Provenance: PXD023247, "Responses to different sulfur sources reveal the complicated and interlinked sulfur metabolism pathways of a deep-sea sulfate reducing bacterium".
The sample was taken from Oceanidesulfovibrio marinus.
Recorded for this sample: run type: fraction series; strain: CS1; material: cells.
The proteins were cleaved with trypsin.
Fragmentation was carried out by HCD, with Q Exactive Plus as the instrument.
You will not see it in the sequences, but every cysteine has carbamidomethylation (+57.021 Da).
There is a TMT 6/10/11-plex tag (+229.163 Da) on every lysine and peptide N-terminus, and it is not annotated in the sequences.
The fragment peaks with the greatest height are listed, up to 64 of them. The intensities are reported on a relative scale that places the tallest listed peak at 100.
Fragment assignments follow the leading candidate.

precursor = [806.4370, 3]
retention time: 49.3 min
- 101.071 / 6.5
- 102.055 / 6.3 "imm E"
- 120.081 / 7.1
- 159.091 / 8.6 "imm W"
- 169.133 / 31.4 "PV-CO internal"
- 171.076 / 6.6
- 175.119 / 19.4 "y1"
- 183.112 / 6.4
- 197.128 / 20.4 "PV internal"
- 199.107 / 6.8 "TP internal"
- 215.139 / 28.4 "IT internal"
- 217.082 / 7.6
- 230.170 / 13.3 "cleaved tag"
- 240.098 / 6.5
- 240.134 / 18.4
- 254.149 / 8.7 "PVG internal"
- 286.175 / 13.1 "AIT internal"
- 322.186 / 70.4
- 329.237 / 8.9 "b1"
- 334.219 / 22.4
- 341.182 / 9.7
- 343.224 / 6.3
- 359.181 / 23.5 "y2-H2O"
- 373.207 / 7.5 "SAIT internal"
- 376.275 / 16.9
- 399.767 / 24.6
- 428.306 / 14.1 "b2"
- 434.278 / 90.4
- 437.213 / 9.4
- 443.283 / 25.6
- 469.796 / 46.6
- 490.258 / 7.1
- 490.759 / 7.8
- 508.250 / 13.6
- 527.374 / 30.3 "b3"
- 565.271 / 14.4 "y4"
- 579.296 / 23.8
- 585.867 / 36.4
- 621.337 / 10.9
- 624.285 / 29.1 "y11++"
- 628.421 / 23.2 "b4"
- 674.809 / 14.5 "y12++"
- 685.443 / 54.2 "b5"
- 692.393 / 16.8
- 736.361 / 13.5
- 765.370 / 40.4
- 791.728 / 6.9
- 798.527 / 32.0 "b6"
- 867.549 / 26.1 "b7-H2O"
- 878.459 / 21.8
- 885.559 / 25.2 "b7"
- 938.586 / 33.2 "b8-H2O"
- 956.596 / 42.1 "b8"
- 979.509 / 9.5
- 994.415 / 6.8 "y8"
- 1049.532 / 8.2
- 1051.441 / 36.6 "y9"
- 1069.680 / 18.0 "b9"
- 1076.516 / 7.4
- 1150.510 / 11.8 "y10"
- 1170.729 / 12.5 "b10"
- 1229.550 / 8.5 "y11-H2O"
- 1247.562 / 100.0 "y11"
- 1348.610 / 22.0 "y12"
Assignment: VVVTGLSAITPVGNDAETSW(+15.99)R (70%)